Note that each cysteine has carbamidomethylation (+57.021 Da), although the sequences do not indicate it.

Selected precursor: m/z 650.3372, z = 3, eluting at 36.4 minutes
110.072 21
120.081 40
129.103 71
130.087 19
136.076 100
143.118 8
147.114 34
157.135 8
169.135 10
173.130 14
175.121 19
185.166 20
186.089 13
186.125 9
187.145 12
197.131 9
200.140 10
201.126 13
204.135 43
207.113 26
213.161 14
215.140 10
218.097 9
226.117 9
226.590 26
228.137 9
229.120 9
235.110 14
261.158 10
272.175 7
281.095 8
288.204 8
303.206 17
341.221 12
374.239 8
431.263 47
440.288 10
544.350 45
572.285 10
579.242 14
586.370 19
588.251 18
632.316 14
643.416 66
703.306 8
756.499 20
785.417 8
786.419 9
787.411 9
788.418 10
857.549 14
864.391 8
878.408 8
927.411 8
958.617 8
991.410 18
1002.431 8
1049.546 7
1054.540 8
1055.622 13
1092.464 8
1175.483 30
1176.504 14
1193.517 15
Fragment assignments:
- H immonium, 110.072
- y1-H2O, 129.103
- y1-NH3, 130.087
- Y immonium, 136.076
- y1, 147.114
- internal-TV-CO, 173.130
- internal-IV-CO, 185.166
- y2-H2O, 186.125
- internal-TI-CO, 187.145
- internal-TI-H2O, 197.131
- internal-TV, 201.126
- y2, 204.135
- a2, 207.113
- internal-IV, 213.161
- internal-TI, 215.140
- internal-GAV, 228.137
- b2, 235.110
- y3, 303.206
- internal-VLGA, 341.221
- y4, 374.239
- y5, 431.263
- y6, 544.350
- b5, 572.285
- b11-H2O++, 588.251
- y7, 643.416
- y8, 756.499
- y9, 857.549
- b9, 991.410
- y11-H2O, 1055.622
- b11-H2O, 1175.483
Peptide call: YATVHGCSDTTIVLGAVGK
Certainty: 99%
Mods: only the fixed ones | Calculated mass: 1947.9724 Da | Error: +8.9 ppm | Share of listed intensity explained: 66% | Measured neutral mass: 1947.990 Da

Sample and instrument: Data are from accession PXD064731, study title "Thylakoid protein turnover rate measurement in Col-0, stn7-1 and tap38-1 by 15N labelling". Sampled organism(s): Arabidopsis thaliana. The sample: strain: Col-0; genotype: wild type; treatment: 15N metabolic labelling. Enzyme used for proteolysis: trypsin. Run on Orbitrap Exploris 240, fragmented with HCD.